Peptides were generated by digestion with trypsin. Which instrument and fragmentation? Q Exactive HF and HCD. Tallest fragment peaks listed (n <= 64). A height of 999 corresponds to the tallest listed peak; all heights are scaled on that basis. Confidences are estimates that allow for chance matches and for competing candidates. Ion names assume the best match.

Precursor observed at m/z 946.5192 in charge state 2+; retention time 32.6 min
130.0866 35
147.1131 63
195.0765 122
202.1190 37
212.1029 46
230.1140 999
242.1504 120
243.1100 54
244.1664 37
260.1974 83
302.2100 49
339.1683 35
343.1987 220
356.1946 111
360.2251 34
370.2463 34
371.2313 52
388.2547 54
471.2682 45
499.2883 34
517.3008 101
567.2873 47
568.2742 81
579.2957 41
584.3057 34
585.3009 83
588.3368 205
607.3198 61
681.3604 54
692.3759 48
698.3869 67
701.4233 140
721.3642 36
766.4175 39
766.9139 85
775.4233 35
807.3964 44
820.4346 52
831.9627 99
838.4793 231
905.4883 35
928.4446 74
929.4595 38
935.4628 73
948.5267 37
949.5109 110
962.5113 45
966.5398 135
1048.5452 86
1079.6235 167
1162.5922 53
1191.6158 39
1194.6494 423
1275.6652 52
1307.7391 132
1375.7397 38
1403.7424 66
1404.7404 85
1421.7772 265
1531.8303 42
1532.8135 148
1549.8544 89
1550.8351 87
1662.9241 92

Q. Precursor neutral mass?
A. From (m/z − 1.00728) × 2 we get 1891.024 Da.

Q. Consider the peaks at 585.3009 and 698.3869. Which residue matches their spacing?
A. The gap is 113.0860, which matches leucine or isoleucine (L/I), residue mass 113.0841.

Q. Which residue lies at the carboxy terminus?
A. Lysine, written K.

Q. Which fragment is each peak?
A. 130.0866 y1-NH3 | 147.1131 y1 | 202.1190 a2 | 212.1029 b2-H2O | 230.1140 b2 | 242.1504 int QI | 243.1100 int QN | 260.1974 y2 | 343.1987 b3 | 356.1946 int IQN | 370.2463 y3-H2O | 371.2313 y3-NH3 | 388.2547 y3 | 499.2883 y4-H2O | 517.3008 y4 | 567.2873 b5-H2O | 568.2742 b5-NH3 | 585.3009 b5 | 588.3368 y5 | 681.3604 b6-NH3 | 698.3869 b6 | 701.4233 y6 | 766.4175 y13-H2O²⁺ | 766.9139 y13-NH3²⁺ | 775.4233 y13²⁺ | 831.9627 y14²⁺ | 838.4793 y7 | 948.5267 y8-H2O | 949.5109 y8-NH3 | 966.5398 y8 | 1079.6235 y9 | 1191.6158 b10 | 1194.6494 y10 | 1307.7391 y11 | 1375.7397 b12 | 1404.7404 y12-NH3 | 1421.7772 y12 | 1531.8303 y13-H2O | 1532.8135 y13-NH3 | 1662.9241 y14

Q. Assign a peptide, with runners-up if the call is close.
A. TQIQNIDIQHLAEQLK [near certain]

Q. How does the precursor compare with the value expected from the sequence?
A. +4.0 ppm, based on a calculated m/z of 946.5154.

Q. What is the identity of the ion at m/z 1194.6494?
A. For m/z 1194.6494, the assignment is y10: the last 10 residues (DIQHLAEQLK), charge 1+.

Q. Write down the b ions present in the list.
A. b2, b3, b5, b6, b10 and b12.